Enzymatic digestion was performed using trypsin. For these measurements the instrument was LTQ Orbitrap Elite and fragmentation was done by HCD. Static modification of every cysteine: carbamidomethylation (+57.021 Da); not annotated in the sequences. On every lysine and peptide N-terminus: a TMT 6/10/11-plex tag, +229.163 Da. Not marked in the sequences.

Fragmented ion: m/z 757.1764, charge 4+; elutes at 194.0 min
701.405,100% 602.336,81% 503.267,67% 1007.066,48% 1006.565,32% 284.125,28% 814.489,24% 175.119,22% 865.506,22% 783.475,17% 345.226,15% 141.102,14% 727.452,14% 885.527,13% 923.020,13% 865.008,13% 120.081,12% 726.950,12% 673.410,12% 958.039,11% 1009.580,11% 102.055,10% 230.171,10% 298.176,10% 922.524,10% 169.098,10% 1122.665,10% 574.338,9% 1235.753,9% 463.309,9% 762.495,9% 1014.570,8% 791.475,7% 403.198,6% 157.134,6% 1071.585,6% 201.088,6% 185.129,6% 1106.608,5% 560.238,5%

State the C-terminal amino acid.
Arginine, written R.

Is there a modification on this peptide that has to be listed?
No, none to report.

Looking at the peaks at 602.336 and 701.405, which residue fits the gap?
Gap: 99.069 | Match: valine (V) | Residue mass: 99.068

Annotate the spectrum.
- 102.055: Imm-E
- 120.081: Imm-F
- 141.102: internal-PA-CO
- 157.134: internal-LA-CO
- 169.098: internal-PA
- 175.119: y1
- 185.129: internal-LA
- 201.088: internal-AE
- 230.171: tag ion
- 284.125: internal-PAD
- 345.226: y3
- 503.267: b3
- 560.238: internal-PADFE
- 574.338: a4
- 602.336: b4
- 673.410: a5
- 701.405: b5
- 726.950: y13²⁺
- 727.452: y13²⁺ iso1
- 783.475: y7
- 791.475: y14²⁺
- 814.489: b6
- 865.008: y15²⁺
- 865.506: y15²⁺ iso1
- 885.527: b7
- 922.524: y16²⁺
- 923.020: y16²⁺ iso1
- 958.039: y17²⁺
- 1006.565: y18²⁺
- 1007.066: y18²⁺ iso1
- 1009.580: y9-NH3
- 1014.570: b8
- 1106.608: y20²⁺
- 1122.665: y10-NH3
- 1235.753: y11-NH3

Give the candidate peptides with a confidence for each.
TGDVVLAEPADFESLLLSRPVLEGLR
Posterior probability: 99%